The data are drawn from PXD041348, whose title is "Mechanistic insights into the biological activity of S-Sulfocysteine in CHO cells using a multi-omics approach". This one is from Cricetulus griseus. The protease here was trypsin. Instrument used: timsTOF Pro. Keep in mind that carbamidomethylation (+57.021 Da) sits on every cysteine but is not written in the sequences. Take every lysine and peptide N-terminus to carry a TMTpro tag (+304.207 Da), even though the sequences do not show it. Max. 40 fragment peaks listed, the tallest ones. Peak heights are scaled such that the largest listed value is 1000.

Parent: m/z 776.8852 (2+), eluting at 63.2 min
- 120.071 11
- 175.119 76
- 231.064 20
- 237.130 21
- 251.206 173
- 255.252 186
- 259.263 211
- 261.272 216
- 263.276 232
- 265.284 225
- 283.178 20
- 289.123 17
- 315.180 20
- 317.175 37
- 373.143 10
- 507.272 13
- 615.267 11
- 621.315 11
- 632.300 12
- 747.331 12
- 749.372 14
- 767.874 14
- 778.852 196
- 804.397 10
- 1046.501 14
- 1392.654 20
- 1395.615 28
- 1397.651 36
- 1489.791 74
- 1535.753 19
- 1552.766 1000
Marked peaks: 175.119 (y1) | 507.272 (b2) | 621.315 (b3) | 749.372 (b4) | 767.874 (parent-H2O++) | 804.397 (y7) | 1046.501 (y9) | 1552.766 (parent)
What it could be:
* SDNQWASGEVR [0.90]
Elemental formula: C59[13C]7H102N18[15N]2O23 | Error: -2.8 ppm | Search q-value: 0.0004 | Residues the ladder does not order: S1-D2, W5-V10